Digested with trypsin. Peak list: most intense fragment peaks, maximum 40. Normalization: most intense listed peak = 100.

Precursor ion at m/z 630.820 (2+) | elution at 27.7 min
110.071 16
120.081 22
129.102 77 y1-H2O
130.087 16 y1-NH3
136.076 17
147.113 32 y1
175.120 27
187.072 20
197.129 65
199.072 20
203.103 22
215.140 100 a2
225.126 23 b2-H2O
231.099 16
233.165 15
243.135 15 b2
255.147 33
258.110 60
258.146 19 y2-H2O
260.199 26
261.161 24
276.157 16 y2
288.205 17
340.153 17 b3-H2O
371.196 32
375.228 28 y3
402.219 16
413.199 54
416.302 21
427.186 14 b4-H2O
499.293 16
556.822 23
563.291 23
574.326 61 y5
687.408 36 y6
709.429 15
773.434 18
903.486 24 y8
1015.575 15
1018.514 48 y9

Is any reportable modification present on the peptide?
No, nothing to report.

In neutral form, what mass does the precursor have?
1259.625 Da, calculated as (m/z − 1.00728) × 2.

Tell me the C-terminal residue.
Lysine [K].

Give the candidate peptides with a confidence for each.
EIDSEIAQVEK, 99%

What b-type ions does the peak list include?
b2.

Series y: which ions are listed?
y1, y2, y3, y5, y6, y8 and y9.